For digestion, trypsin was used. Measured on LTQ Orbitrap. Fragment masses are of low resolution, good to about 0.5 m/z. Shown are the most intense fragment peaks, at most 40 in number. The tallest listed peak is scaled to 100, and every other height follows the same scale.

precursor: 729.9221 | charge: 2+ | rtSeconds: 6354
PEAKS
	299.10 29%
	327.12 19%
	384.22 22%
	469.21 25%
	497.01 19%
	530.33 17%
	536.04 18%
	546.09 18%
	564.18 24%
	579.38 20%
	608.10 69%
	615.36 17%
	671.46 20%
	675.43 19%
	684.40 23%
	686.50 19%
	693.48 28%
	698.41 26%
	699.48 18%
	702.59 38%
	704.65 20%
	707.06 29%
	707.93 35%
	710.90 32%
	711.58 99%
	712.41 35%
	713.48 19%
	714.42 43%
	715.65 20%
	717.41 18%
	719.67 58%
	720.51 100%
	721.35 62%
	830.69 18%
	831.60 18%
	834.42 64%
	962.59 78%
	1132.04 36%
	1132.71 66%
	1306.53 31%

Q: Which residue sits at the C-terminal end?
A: Lysine, symbol K.

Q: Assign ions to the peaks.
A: 299.10 (a2) | 327.12 (b2) | 384.22 (b3) | 469.21 (a4) | 497.01 (b4) | 608.10 (y5 or b5-17) | 720.51 (parent-18^2) | 834.42 (y7) | 962.59 (y8) | 1132.71 (y10) | 1306.53 (b11)

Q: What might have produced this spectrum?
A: YYGLQILENVIK[Label:13C(6)]
Posterior probability: 0.99

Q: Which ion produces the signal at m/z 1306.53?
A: The ion b11 gives the peak at m/z 1306.53; it corresponds to the first 11 residues (YYGLQILENVI), charge 1+.

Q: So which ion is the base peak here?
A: m/z 720.51, ion parent-18^2, the whole peptide after loss of water.